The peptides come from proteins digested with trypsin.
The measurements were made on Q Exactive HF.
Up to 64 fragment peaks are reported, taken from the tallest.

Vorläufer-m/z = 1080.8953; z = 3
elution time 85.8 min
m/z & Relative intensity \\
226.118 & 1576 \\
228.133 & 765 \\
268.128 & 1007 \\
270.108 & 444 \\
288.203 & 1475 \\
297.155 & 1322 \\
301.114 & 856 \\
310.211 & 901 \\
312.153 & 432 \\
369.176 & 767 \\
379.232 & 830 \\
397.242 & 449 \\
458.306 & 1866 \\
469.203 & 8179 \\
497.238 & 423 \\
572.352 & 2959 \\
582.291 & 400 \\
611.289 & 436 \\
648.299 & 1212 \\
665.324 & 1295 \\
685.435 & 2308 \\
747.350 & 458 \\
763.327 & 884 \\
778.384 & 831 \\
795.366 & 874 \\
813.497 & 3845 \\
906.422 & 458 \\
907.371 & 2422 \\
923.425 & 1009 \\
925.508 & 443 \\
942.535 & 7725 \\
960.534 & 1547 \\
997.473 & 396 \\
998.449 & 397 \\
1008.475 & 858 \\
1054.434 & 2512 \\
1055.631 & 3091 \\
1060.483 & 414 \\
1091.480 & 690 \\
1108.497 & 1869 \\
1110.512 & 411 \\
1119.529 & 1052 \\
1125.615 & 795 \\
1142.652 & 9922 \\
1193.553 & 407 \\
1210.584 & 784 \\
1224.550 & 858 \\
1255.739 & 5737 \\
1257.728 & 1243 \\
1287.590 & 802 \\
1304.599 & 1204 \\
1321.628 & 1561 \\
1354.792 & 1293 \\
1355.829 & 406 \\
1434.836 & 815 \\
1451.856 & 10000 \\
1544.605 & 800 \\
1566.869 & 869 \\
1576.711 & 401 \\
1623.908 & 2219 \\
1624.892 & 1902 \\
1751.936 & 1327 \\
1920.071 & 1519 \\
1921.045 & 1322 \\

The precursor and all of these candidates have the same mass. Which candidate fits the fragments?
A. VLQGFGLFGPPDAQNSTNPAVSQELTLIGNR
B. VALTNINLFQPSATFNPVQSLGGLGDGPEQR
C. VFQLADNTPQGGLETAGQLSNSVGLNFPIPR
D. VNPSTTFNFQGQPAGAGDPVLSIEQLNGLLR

Answer: D

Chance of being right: 99%
Peaks accounted for: 1451.856 [y_13] | 1142.652 [y_10] | 469.203 [int. PAGAGD] | 942.535 [y_8] | 1255.739 [y_11] | 813.497 [y_7] | 1055.631 [y_9] | 572.352 [y_5] | 685.435 [y_6] | 1623.908 [y_15] | 458.306 [y_4] | 226.118 [int. QP] | 1321.628 [b_12] | 960.534 [y_19²⁺] | 1920.071 [y_19] | 288.203 [y_2] | 1751.936 [y_17] | 297.155 [int. QPA] | 1354.792 [y_12] | 648.299 [int. PSTTFN] | 1304.599 [b_12-NH3] | 1119.529 [b_10-NH3] | 310.211 [int. PVL] | 1566.869 [y_14] | 1008.475 [b_9] | 301.114 [int. GAGD] | 1434.836 [y_13-NH3] | 1125.615 [y_10-NH3] | 369.176 [int. GDPV] | 228.133 [int. LN] | 397.242 [int. PVLS] | 270.108 [int. GDP] | 925.508 [y_8-NH3] | 312.153 [int. DPV] | 1193.553 [b_11] | 582.291 [b_6-H2O]